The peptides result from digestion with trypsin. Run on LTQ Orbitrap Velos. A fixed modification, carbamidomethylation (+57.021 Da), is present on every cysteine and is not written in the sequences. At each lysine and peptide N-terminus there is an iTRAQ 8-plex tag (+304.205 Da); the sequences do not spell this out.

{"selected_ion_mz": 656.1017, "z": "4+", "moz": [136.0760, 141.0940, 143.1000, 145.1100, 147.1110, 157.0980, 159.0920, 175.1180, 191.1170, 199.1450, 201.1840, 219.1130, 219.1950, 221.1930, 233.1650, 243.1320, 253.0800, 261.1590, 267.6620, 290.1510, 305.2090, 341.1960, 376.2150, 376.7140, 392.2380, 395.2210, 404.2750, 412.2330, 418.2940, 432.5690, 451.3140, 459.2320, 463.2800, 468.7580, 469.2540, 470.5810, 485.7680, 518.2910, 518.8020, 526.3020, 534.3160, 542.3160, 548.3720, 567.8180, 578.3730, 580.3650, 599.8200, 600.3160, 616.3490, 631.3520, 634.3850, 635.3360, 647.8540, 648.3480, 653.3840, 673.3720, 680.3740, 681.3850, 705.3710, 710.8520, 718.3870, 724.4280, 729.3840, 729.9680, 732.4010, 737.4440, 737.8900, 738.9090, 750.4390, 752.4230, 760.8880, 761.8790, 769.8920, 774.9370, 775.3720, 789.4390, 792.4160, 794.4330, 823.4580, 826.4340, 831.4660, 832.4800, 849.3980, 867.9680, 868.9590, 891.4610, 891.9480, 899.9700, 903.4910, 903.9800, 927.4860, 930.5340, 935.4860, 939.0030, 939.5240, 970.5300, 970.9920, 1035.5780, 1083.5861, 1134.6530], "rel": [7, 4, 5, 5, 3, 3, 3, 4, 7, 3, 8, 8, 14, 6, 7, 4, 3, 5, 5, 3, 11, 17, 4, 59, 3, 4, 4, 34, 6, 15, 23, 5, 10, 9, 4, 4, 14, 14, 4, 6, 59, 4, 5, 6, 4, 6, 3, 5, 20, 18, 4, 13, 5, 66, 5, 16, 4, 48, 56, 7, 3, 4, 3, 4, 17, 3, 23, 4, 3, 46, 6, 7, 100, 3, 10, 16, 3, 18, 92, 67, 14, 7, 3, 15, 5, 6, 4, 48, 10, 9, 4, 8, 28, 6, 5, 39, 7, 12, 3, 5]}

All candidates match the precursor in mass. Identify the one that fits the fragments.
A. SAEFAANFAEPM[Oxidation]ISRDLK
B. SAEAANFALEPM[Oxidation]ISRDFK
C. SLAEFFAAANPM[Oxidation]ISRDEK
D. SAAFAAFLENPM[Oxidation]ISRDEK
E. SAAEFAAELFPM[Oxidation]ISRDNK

SAAFAAFLENPM[Oxidation]ISRDEK, labeled D. Tally of matched b and y ions: 3 for A, 3 for B, 9 for C, 21 for D and 6 for E.

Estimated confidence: 0.99
Interpreted peaks:
y(1) 451.3140
y(2) 580.3650
y(6)++ 526.3020
y(7)++ 599.8200
y(8)++ 648.3480
y(8)+++ 432.5690
y(9)++ 705.3710
y(9)+++ 470.5810
y(10)++ 769.8920
y(11)++ 826.4340
y(12)++ 899.9700
y(12)+++ 600.3160
y(13)++ 935.4860
y(14)++ 970.9920
b(1) 392.2380
b(2) 463.2800
b(3) 534.3160
b(4) 681.3850
b(5) 752.4230
b(6) 823.4580
b(7) 970.5300
y(8)-CH4SO++ 616.3490
y(9)-CH4SO++ 673.3720
y(10)-CH4SO++ 737.8900
y(10)-H2O++ 760.8880
y(11)-CH4SO++ 794.4330
y(12)-CH4SO++ 867.9680
y(12)-NH3++ 891.4610
y(13)-CH4SO++ 903.4910
y(14)-CH4SO++ 939.0030
a(5) 724.4280
internal AF-CO 191.1170
internal AF 219.1130
internal FL-CO 233.1650
internal LE 243.1320
internal FL 261.1590
internal AAF 290.1510
whole tag 305.2090